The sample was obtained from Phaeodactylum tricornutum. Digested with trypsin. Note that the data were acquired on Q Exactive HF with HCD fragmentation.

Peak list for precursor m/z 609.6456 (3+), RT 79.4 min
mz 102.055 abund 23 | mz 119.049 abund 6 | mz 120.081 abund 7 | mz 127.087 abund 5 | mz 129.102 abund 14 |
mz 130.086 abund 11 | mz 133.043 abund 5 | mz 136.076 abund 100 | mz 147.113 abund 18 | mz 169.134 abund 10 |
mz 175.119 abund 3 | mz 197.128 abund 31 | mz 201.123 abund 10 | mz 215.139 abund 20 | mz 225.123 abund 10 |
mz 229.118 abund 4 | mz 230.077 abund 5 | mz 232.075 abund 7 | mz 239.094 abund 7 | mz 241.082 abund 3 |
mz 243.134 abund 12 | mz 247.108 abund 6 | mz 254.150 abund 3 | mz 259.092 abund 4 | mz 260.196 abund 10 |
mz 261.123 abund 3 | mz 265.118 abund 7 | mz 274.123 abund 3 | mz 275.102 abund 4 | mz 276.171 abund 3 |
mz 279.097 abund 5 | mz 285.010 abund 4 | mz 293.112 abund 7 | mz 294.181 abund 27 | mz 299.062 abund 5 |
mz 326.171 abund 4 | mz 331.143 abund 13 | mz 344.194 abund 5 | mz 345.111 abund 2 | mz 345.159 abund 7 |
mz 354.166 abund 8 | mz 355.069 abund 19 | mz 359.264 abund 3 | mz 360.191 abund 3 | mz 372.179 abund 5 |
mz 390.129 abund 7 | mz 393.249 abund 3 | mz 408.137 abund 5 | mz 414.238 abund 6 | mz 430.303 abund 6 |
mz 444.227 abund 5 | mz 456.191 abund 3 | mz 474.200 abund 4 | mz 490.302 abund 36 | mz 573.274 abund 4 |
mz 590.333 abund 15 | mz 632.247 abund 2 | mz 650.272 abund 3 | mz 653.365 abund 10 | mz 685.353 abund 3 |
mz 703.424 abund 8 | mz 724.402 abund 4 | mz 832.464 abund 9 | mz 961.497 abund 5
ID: LEK[+43.0058]STTYEEIC[+57.0215]AVIK [probable, 90%]
Modified residues: carbamylation on K3 and carbamidomethylation on C11 | Formula: C79H131N19O28S | Precursor error: +1.0 ppm | Intensity explained: 53% | Bonds covered: 10 of 14 | Species: Phaeodactylum tricornutum | Observed mass: 1825.915 Da
Peak assignments:
imm(Y)	136.076
imm(E)	102.055
a2	215.139
y1	147.113
y5	590.333
y1-18	129.102
internal-C[+57.0215]AV	331.143
b2	243.134
y1-17	130.086
y2	260.196
b2-18	225.123
y7	832.464
internal-EEI-18	354.166
y6	703.424
internal-IC[+57.0215]A	345.159
y4	430.303
b3	414.238
internal-IC[+57.0215]AV	444.227
internal-EEI	372.179
y8	961.497
imm(C(cam))	133.043
internal-EIC[+57.0215]A	474.200
y3	359.264
internal-K[+43.0058]ST	360.191
b6-18	685.353